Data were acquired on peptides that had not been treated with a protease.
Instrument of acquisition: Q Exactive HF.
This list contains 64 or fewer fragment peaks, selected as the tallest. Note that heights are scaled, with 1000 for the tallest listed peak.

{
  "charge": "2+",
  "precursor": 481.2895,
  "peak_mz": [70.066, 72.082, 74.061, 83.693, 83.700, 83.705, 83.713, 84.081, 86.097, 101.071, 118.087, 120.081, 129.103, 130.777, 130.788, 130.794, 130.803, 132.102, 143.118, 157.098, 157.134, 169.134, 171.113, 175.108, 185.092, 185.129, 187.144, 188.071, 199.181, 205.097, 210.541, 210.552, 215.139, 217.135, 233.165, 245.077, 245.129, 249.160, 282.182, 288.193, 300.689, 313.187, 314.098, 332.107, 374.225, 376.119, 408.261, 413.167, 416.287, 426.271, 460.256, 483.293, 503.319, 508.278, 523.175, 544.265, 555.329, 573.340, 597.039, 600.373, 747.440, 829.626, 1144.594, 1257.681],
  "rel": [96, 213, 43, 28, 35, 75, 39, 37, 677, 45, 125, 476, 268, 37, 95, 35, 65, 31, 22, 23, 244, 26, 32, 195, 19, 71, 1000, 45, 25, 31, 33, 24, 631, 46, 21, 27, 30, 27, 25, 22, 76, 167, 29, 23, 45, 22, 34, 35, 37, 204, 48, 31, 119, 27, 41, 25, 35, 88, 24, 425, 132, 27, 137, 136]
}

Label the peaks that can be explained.
70.07 P immonium, 72.08 V immonium, 74.06 a1, 84.08 K-NH3 immonium, 86.10 L/I immonium, 118.09 y1, 120.08 F immonium, 143.12 internal IG-CO, 157.10 y2-H2O, 171.11 internal IG, 175.11 y2, 185.09 internal PS, 187.14 a2, 215.14 b2, 217.14 internal FP-CO, 245.13 internal FP, 288.19 y3, 300.69 y6 2+, 313.19 internal PSK, 374.23 y7 2+, 416.29 y4, 426.27 internal PSKI, 460.26 internal FPSK, 483.29 internal PSKIG, 503.32 y5, 600.37 y6, 747.44 y7

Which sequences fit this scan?
TLFPSKIGV
Confidence: 0.99